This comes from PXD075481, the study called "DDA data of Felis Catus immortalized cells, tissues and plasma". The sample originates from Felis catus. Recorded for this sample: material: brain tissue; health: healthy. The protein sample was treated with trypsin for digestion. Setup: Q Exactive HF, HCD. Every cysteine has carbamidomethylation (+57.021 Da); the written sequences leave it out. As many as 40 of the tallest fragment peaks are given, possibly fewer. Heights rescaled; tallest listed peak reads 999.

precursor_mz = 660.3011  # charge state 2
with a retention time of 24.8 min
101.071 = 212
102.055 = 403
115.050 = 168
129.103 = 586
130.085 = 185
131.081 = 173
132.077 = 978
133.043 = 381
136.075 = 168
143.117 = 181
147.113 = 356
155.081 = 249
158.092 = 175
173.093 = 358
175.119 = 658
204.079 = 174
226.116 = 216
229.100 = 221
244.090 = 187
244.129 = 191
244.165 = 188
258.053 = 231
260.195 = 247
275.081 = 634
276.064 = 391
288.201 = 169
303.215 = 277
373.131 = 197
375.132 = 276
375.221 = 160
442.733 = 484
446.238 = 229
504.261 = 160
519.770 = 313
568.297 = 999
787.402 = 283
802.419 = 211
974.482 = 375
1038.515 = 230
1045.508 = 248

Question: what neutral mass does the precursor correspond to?
The calculation (m/z − 1.00728) × 2 returns 1318.588 Da.

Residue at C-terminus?
Lysine (K).

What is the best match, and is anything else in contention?
NCAGDAVQEDLK
Reliability: secure

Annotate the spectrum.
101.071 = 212 Q immonium
102.055 = 403 E immonium
115.050 = 168 none
129.103 = 586 y1-H2O
130.085 = 185 y1-NH3
131.081 = 173 none
132.077 = 978 none
133.043 = 381 C(cam) immonium
136.075 = 168 none
143.117 = 181 none
147.113 = 356 y1
155.081 = 249 none
158.092 = 175 none
173.093 = 358 none
175.119 = 658 none
204.079 = 174 none
226.116 = 216 none
229.100 = 221 none
244.090 = 187 int(AGD)
244.129 = 191 none
244.165 = 188 none
258.053 = 231 b2-NH3
260.195 = 247 y2
275.081 = 634 b2
276.064 = 391 none
288.201 = 169 none
303.215 = 277 none
373.131 = 197 int(QED)
375.132 = 276 none
375.221 = 160 y3
442.733 = 484 none
446.238 = 229 none
504.261 = 160 y4
519.770 = 313 none
568.297 = 999 none
787.402 = 283 none
802.419 = 211 y7
974.482 = 375 y9
1038.515 = 230 none
1045.508 = 248 y10